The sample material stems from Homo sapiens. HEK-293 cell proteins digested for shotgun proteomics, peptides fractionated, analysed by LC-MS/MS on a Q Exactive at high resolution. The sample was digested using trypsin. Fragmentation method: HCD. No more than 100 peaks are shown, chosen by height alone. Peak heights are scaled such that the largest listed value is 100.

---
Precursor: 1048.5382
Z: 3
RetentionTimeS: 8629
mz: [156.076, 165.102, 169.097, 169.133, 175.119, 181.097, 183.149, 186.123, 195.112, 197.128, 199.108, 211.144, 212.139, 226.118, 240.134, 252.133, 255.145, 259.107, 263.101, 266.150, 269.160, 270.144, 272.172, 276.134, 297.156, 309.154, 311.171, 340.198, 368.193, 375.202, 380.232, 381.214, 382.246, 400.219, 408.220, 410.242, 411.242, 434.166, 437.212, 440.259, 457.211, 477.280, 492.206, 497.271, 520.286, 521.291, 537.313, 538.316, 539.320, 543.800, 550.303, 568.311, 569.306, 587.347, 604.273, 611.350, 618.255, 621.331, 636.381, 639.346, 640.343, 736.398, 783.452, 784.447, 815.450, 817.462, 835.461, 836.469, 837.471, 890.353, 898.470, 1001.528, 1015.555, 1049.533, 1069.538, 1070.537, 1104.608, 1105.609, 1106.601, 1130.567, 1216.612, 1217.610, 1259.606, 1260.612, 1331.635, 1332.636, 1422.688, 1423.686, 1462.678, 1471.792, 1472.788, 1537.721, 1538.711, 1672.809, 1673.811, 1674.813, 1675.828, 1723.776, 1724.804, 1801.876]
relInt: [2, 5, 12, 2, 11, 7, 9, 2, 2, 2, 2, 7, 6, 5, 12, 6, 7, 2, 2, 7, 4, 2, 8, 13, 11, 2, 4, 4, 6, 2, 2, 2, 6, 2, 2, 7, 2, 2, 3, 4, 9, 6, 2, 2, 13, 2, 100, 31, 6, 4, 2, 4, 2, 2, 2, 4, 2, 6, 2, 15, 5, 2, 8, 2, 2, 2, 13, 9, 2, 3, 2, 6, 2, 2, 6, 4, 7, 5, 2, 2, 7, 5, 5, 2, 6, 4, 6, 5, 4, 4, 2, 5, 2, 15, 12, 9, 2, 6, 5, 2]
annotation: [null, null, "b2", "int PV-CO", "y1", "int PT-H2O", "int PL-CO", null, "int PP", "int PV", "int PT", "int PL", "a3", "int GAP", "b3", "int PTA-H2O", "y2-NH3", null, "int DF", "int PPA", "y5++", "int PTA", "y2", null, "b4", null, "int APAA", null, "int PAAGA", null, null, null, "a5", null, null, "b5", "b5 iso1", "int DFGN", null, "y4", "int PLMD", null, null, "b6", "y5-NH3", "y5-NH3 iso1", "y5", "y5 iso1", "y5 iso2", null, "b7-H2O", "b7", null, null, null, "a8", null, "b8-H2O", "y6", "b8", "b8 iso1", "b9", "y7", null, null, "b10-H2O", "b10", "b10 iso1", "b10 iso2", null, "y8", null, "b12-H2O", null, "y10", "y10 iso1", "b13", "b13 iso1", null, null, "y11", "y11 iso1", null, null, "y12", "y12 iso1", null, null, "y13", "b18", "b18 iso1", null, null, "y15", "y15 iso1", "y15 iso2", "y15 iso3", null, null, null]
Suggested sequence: PAAGLSAAPVPTAPAAGAPLMDFGNDFVPPAPR (confidence 0.99)
PTMs: none
Chemical formula: C143H219N37O41S
Calculated monoisotopic mass: 3142.5910 Da
Matched intensity: 81%
Bond coverage: 22 of 32
Protein match: Reticulon-4 (RTN4, Q9NQC3)
Organism: Homo sapiens
Stretches of unproven order: P1-A2, P11-A13, P14-A18, P19-L20, G24-N25, P30-A31